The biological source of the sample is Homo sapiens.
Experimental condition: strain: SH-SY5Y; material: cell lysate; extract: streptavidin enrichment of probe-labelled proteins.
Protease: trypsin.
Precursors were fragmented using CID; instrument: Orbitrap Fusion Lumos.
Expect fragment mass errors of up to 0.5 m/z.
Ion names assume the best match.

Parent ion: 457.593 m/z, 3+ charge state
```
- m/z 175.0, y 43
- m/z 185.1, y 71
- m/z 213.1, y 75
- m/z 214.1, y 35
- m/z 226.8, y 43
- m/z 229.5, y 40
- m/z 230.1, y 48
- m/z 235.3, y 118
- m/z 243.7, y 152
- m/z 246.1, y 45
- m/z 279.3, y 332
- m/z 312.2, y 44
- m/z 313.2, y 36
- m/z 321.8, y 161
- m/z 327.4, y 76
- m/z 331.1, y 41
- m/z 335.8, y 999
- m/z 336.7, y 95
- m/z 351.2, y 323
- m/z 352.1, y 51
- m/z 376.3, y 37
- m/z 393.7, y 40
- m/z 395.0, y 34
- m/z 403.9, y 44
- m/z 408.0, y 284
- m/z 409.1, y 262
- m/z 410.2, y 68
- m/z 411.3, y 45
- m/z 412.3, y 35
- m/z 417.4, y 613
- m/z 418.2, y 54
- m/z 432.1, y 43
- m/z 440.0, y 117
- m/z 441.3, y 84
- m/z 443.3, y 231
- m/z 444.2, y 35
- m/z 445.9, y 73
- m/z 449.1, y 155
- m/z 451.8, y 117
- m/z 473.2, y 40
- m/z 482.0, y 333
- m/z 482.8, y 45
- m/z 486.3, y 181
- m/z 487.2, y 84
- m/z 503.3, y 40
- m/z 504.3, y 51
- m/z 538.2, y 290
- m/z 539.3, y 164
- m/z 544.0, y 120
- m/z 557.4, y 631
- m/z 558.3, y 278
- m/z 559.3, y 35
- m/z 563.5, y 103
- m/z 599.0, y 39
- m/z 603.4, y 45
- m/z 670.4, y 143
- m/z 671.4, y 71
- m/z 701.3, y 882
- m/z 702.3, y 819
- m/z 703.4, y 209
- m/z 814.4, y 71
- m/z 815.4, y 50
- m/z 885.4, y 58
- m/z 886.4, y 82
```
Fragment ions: {"y1": 175.0, "b2^2": 243.7, "y2": 246.1, "b3^2": 279.3, "b4^2": 335.8, "y5^2": 351.2, "y6^2": 408.0, "b5^2": 417.4, "y7^2": 443.3, "precursor-H2O^3": 451.8, "b6^2": 482.0, "b2": 486.3, "y4": 538.2, "b3": 557.4, "b3 M+1": 558.3, "b7^2": 563.5, "b4": 670.4, "b4 M+1": 671.4, "y5": 701.3, "y6": 814.4, "y7": 885.4}
First choice: K[TMT6plex]QALYEYAR [highly likely, 95%]
Modified residues: a TMT 6/10/11-plex tag on K1; Elemental formula: C60[13C]4H100N15[15N]O17; Theoretical neutral mass: 1369.7557 Da; Source protein: Lipid droplet-regulating VLDL assembly factor AUP1 (AUP1, Q9Y679); Protein positions: 390-398; Taxon: Homo sapiens; Precursor neutral mass: 1369.757 Da; Residues the ladder does not order: K1-Q2